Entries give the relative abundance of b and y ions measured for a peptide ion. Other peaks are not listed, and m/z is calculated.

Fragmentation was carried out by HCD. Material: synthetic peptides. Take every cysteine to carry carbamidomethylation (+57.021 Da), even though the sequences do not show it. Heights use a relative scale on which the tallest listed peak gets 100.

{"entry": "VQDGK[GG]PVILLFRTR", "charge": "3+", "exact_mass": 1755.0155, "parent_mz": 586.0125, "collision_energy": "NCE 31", "peakList": [[175.119, 1, "y1"], [228.134, 12, "b2"], [343.161, 3, "b3"], [557.858, 41, "y9²⁺"], [642.321, 1, "b5"], [678.927, 5, "y10²⁺"], [707.438, 34, "y11²⁺"], [764.952, 100, "y12²⁺"], [828.981, 13, "y13²⁺"], [1114.709, 1, "y9"]]}

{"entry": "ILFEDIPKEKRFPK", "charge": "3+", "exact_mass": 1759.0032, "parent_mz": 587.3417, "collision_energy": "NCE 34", "peakList": [[147.113, 67, "y1"], [227.175, 37, "b2"], [244.166, 39, "y2"], [391.234, 5, "y3"], [466.787, 4, "y7²⁺"], [503.286, 3, "b4"], [515.314, 72, "y8²⁺"], [547.335, 6, "y4"], [571.856, 30, "y9²⁺"], [629.369, 20, "y10²⁺"], [675.430, 15, "y5"], [685.396, 6, "b11²⁺"], [693.891, 24, "y11²⁺"], [758.930, 11, "b12²⁺"], [767.425, 100, "y12²⁺"], [804.473, 12, "y6"], [823.967, 26, "y13²⁺"], [932.568, 4, "y7"], [1029.620, 62, "y8"], [1257.731, 3, "y10"]]}

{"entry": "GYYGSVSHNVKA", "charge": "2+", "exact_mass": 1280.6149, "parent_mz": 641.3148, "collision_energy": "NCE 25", "peakList": [[218.150, 27, "y2"], [221.092, 27, "b2"], [384.155, 13, "b3"], [431.261, 13, "y4"], [441.177, 13, "b4"], [449.741, 13, "y9²⁺"], [531.272, 100, "y10²⁺"], [568.320, 7, "y5"], [596.791, 7, "b11²⁺"], [655.352, 33, "y6"], [754.421, 13, "y7"], [841.453, 20, "y8"], [898.474, 67, "y9"], [965.411, 13, "b9"], [1061.537, 33, "y10"], [1064.480, 47, "b10"]]}

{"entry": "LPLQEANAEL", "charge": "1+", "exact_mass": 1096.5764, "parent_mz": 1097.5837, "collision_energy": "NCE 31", "peakList": [[211.144, 61, "b2"], [324.228, 28, "b3"], [452.287, 84, "b4"], [581.329, 100, "b5"], [646.304, 8, "y6"], [652.366, 72, "b6"], [766.409, 71, "b7"], [837.446, 82, "b8"], [966.489, 49, "b9"], [984.500, 20, "y9"]]}

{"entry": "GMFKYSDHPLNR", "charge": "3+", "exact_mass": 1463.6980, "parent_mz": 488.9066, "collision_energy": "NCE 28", "peakList": [[175.119, 5, "y1"], [189.069, 12, "b2"], [250.153, 53, "y4²⁺"], [289.162, 5, "y2"], [318.682, 12, "y5²⁺"], [336.138, 2, "b3"], [376.196, 3, "y6²⁺"], [402.246, 12, "y3"], [419.712, 9, "y7²⁺"], [464.233, 2, "b4"], [483.711, 21, "b8²⁺"], [499.299, 100, "y4"], [501.244, 55, "y8²⁺"], [565.291, 41, "y9²⁺"], [627.296, 4, "b5"], [636.358, 12, "y5"], [638.825, 53, "y10²⁺"], [714.328, 2, "b6"], [751.385, 3, "y6"], [829.355, 21, "b7"], [838.417, 6, "y7"], [966.414, 14, "b8"], [1001.480, 9, "y8"]]}

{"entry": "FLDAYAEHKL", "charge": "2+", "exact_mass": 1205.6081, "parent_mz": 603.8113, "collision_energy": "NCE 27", "peakList": [[260.197, 8, "y2"], [261.160, 30, "b2"], [376.187, 26, "b3"], [397.256, 12, "y3"], [416.222, 3, "y7²⁺"], [447.224, 9, "b4"], [473.735, 18, "y8²⁺"], [526.298, 6, "y4"], [530.277, 17, "y9²⁺"], [538.264, 5, "b9²⁺"], [597.336, 20, "y5"], [610.287, 3, "b5"], [681.324, 1, "b6"], [760.399, 26, "y6"], [810.367, 1, "b7"], [831.436, 24, "y7"], [946.463, 100, "y8"], [1059.547, 10, "y9"]]}

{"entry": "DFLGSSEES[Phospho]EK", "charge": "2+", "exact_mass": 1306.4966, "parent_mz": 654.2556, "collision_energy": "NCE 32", "peakList": [[147.113, 19, "y1"], [263.103, 100, "b2"], [276.155, 8, "y2"], [376.187, 8, "b3"], [788.271, 12, "y6"], [875.303, 20, "y7"], [932.324, 74, "y8"], [1045.409, 17, "y9"]]}

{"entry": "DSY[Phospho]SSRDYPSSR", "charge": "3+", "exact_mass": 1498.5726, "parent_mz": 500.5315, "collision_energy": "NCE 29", "peakList": [[175.119, 6, "y1"], [203.066, 9, "b2"], [223.622, 17, "y4²⁺"], [349.183, 13, "y3"], [440.717, 6, "y7²⁺"], [446.148, 2, "b7²⁺"], [446.236, 61, "y4"], [484.233, 17, "y8²⁺"], [527.749, 61, "y9²⁺"], [609.299, 16, "y5"], [649.264, 100, "y10²⁺"], [692.780, 19, "y11²⁺"], [724.326, 6, "y6"], [776.261, 4, "b6"], [891.288, 8, "b7"], [1054.351, 4, "b8"]]}